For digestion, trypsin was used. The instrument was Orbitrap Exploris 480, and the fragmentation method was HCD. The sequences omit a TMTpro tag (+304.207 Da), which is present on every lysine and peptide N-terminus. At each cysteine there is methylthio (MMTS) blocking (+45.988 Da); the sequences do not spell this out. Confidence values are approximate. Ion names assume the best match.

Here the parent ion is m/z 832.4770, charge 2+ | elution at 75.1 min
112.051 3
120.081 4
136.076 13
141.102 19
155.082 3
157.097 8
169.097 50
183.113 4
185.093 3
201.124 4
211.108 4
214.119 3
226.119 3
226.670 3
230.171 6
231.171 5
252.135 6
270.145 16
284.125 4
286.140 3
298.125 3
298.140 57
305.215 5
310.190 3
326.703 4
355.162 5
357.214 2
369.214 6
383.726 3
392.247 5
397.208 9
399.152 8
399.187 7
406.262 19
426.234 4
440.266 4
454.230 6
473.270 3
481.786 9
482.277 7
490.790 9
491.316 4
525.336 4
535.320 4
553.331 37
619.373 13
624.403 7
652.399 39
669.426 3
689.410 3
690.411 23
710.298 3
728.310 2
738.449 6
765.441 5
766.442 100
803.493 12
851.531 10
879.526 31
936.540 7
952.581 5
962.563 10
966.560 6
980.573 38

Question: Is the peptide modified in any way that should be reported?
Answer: None to report.

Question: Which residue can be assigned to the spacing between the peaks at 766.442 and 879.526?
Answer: Delta = 113.084; match: leucine or isoleucine (L/I) (residue mass 113.084).

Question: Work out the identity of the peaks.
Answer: 231.171: y2 +VL, 406.262: b1 +T, 553.331: b2 +F, 652.399: b3 +V, 766.442: b4 +N, 879.526: b5 +I, 980.573: b6 +T, 535.320: b2-18, 962.563: b6-18, 525.336: a2, 624.403: a3, 738.449: a4, 851.531: a5, 952.581: a6, 141.102: internal PA-28, 157.097: internal VG, 169.097: internal PA, 214.119: internal VN, 252.135: internal TPA-18, 270.145: internal TPA, 286.140: internal EVG, 298.140: internal PAE, 397.208: internal PAEV, 399.187: internal TPAE, 426.234: internal NITP, 454.230: internal PAEVG, 120.081: immonium F, 305.215: tag ion

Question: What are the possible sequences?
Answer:
1. TFVNITPAEVGVL - almost certain, 99%

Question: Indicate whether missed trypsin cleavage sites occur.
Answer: The peptide contains none.

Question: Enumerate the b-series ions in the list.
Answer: b1, b2, b3, b4, b5 and b6.

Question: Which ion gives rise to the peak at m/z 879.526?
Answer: At m/z 879.526 the ion is b5, which denotes the first 5 residues (TFVNI), charge 1+.

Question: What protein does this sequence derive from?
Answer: Profilin-1 (PFN1, P07737), residues 39 to 51.